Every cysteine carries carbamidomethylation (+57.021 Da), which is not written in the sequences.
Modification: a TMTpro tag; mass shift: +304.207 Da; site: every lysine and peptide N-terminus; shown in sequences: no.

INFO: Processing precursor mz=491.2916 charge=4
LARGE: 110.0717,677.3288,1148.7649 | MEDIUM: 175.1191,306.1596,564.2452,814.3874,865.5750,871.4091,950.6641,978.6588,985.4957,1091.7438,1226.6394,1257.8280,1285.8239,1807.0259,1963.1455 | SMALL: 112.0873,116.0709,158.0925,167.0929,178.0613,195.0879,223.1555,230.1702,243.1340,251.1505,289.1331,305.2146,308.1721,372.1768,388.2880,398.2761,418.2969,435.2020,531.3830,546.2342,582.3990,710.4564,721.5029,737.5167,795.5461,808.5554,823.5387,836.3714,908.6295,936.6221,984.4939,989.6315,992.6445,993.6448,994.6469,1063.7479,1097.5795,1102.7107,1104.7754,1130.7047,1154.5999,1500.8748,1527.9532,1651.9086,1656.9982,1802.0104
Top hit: KAGLLGHLEEMR, high
Modified residues: only the fixed ones
Molecular formula: C74[13C]14H150N20[15N]4O23S
Mass error: -0.2 ppm
Backbone bonds with an ion: 11 of 11
Measured neutral mass: 1961.137 Da
Specificity: one end was not made by the enzyme
Order taken from the database: none
Ion assignments:
y1: 175.1191
y2: 306.1596
y3: 435.2020
y4: 564.2452
y5: 677.3288
y6: 814.3874
y7: 871.4091
y8: 984.4939
y9: 1097.5795
y10: 1154.5999
b1: 737.5167
b2: 808.5554
b3: 865.5750
b4: 978.6588
b5: 1091.7438
b6: 1148.7649
b7: 1285.8239
b9: 1527.9532
b10: 1656.9982
y1-17: 158.0925
y2-17: 289.1331
y4-18: 546.2342
a4: 950.6641
a5: 1063.7479
a7: 1257.8280
int(GH-28): 167.0929
int(GH): 195.0879
int(HL-28): 223.1555
int(LE): 243.1340
int(HL): 251.1505
int(LGH): 308.1721
int(LEE): 372.1768
imm. H: 110.0717
imm. R-17: 112.0873
cleaved tag: 305.2146

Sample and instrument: Taxon: Python bivittatus. The protease here was trypsin. Mass spectrometer used: Q Exactive HF-X. Note that fragments of known charge are reported as if singly charged.